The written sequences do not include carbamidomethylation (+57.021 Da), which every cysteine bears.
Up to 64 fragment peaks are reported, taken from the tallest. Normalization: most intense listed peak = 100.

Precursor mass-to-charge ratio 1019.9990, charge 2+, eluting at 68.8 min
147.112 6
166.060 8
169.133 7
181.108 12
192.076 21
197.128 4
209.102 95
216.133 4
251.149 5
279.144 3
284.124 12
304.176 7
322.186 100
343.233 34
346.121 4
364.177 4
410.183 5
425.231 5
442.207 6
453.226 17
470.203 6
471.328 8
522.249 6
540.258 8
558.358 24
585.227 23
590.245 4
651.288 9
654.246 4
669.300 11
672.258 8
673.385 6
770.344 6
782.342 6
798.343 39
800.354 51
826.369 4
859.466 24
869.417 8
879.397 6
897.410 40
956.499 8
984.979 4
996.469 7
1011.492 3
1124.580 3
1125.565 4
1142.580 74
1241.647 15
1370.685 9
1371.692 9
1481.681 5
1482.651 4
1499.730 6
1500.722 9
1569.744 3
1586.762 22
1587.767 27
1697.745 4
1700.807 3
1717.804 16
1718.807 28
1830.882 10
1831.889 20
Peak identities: b3 = 322.186, b2 = 209.102, y10 = 1142.580, b8 = 897.410, b7 = 798.343, y3 = 343.233, y15 isotope = 1718.807, y14 isotope = 1587.767, y5 = 558.358, y7 = 859.466, internal PADWD = 585.227, y14 = 1586.762, y16 isotope = 1831.889, b4 = 453.226, y15 = 1717.804, y11 = 1241.647, a2 = 181.108, internal PAD = 284.124, b6 = 669.300, y16 = 1830.882, y12 isotope = 1371.692, y12 = 1370.685, b6-H2O = 651.288, y13 isotope = 1500.722, b5 = 540.258, a8 = 869.417, internal PADWDS = 672.258, y4 = 471.328, internal VP-CO = 169.133, b3-H2O = 304.176, b8-H2O = 879.397, y6 = 673.385, y13 = 1499.730, internal PADW = 470.203, a7 = 770.344, b5-H2O = 522.249, y1 = 147.112, internal HL = 251.149, a4 = 425.231, internal SEE = 346.121, internal SK = 216.133, internal VP = 197.128, y14-NH3 = 1569.744
Likeliest peptide: AHLMSEEVPADWDSKPVK
Match confidence: 99%
PTMs: none
Monoisotopic mass: 2037.9830 Da
Mass error: +0.2 ppm
Explained intensity: 83%
Protein's organism: Mytilus edulis
Measured neutral mass: 2037.983 Da
Stretches of unproven order: A1-H2, P9-D11, P16-V17

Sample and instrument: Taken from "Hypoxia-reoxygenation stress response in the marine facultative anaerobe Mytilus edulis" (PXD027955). Organism: Mytilus edulis. Experimental condition: material: digestive gland mitochondria; extract: phosphoprotein enrichment; treatment: normoxic control. Digestion of the proteins employed trypsin. Spectra from Q Exactive.